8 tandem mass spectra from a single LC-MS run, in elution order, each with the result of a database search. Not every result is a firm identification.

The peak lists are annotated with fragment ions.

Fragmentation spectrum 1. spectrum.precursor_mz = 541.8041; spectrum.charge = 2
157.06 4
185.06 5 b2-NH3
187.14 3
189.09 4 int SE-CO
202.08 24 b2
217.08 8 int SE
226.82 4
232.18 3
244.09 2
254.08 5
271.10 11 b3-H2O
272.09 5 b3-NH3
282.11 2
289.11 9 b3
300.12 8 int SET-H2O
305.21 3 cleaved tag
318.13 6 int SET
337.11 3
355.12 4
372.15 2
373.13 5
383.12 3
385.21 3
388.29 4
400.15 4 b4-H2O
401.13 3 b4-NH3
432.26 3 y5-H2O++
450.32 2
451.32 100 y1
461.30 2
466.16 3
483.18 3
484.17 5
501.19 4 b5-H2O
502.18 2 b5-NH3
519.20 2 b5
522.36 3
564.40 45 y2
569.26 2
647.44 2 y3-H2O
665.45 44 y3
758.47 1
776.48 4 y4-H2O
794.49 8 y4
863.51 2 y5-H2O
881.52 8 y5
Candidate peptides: {"SNSETIK[+304.2071]": "firm"}
Precursor error: -0.3 ppm
Matched intensity: 82%
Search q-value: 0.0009

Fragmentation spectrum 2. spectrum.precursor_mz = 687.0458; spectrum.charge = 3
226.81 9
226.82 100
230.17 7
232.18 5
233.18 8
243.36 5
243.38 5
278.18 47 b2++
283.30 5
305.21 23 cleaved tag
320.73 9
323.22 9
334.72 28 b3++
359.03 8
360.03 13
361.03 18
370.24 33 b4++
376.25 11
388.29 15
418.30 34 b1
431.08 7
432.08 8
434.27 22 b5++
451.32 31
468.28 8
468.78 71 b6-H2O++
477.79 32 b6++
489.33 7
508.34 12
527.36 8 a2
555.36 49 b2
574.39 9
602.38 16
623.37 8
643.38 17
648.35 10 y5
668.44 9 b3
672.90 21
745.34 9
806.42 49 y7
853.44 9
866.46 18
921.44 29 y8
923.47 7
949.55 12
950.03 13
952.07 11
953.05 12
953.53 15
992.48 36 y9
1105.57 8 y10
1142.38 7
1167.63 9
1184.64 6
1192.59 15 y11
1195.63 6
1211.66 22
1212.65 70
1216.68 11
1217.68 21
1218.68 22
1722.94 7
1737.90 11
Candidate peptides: {"[+304.2071]-LHLAQSLAN[+0.9840]GTPYVNR": "firm"}
Precursor error: -1.3 ppm
Matched intensity: 43%
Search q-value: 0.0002

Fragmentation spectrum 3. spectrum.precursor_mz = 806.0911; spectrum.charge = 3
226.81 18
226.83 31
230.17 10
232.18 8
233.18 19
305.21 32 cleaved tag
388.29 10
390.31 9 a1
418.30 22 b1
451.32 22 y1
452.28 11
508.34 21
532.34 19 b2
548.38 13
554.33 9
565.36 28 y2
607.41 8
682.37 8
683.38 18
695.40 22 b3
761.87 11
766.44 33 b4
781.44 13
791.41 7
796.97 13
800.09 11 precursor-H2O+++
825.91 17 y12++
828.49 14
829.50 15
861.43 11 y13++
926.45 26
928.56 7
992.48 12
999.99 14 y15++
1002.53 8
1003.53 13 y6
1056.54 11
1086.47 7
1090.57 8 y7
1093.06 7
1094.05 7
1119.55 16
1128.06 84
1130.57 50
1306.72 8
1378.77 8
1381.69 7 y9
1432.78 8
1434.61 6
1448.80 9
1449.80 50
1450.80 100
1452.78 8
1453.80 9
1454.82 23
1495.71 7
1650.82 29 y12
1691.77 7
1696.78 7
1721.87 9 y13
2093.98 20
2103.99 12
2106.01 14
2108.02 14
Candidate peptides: {"[+304.2071]-LNYAPTAYQSSLTDNK[+304.2071] with a sodium ion in place of a proton (+21.982 Da) (unlocalised)": "good"}

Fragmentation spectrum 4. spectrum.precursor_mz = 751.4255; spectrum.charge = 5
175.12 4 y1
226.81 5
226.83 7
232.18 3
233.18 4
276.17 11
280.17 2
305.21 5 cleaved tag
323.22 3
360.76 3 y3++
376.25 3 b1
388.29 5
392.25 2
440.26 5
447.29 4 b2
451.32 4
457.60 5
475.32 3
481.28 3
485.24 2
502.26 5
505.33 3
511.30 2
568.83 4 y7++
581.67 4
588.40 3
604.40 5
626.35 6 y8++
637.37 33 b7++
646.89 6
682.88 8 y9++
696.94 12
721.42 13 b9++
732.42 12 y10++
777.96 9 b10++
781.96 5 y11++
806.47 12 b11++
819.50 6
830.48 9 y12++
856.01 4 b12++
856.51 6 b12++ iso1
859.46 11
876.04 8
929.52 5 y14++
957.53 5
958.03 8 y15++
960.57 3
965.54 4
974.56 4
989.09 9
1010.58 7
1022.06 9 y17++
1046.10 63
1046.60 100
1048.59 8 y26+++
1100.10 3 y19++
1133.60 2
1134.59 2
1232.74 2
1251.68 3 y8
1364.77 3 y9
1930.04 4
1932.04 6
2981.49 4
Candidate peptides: {"[+304.2071]-AAYSSGK[+304.2071]PAIGVGAGN[-17.0265]TPVVIDETADIK[+304.2071]R": "fair"}

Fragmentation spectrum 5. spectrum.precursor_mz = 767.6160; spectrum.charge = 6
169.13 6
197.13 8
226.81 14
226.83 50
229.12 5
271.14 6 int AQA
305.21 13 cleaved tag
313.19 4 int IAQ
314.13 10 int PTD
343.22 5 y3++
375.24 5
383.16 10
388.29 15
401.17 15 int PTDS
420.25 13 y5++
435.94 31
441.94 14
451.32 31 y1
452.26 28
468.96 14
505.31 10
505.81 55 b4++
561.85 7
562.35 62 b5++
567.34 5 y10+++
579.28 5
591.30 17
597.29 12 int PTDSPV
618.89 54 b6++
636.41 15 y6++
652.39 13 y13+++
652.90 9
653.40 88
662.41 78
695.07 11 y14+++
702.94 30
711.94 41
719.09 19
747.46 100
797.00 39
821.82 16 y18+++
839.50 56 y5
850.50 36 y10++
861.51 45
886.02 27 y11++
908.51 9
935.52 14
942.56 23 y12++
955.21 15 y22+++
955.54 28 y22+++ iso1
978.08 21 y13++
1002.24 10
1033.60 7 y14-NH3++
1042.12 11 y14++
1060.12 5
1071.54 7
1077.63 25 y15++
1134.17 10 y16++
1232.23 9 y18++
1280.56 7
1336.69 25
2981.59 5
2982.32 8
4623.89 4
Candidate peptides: {"[+304.2071]-GK[+304.2071]TDLITVAVEPTDSPVIAQALAGEELK[+304.2071]PGPHK[+304.2071] with an M+2 precursor": "firm"}
Matched intensity: 44%
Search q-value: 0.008

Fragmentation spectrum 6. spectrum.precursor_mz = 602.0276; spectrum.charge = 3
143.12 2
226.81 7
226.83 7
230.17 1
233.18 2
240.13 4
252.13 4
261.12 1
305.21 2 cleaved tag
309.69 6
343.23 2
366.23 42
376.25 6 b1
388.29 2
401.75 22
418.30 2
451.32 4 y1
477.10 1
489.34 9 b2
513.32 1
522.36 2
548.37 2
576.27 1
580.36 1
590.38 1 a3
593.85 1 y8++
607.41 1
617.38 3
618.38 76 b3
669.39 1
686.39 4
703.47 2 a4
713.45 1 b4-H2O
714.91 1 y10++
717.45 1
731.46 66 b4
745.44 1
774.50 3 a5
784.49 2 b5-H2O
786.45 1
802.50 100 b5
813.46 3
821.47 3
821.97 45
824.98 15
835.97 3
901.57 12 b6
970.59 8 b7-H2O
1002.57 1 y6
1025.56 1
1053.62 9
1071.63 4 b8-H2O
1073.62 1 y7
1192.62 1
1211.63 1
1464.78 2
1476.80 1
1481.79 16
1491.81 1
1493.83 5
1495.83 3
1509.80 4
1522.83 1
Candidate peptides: {"[+304.2071]-ALELAVSTIEK[+304.2071] with a sodium ion in place of a proton (+21.982 Da); the site is not settled": "good"}

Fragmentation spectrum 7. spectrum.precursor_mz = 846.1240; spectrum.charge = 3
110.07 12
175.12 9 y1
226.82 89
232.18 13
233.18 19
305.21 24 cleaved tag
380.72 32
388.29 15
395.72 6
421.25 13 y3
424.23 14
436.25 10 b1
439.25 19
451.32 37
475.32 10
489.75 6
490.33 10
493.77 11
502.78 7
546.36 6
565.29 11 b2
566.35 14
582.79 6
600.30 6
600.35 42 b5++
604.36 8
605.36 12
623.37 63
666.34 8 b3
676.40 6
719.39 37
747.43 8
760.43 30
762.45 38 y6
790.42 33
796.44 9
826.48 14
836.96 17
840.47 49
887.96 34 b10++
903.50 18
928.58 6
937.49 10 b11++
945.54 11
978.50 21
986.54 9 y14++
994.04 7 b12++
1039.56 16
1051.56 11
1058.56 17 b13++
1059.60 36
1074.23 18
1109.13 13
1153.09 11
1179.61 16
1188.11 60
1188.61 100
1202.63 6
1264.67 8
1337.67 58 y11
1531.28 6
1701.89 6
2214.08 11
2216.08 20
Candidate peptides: {"[+304.2071]-METTK[+304.2071]PSFQ[+0.9840]DVLEFVR": "good"}
Precursor error: -1.5 ppm
Matched intensity: 22%
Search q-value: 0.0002

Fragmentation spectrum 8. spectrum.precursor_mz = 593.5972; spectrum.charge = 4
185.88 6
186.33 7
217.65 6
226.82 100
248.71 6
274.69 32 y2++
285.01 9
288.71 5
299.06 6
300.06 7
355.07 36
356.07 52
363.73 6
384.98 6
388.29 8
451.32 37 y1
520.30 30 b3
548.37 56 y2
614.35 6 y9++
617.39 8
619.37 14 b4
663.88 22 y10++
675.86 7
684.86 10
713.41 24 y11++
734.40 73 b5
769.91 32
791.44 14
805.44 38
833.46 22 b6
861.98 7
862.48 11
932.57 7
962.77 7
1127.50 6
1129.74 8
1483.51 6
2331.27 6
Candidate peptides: {"[+304.2071]-SGAVDVIVVDSVAALTPK[+304.2071] + a sodium ion in place of a proton (+21.982 Da) (site open)": "good"}

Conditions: The proteins were cleaved with trypsin. Measured on Orbitrap Fusion Lumos.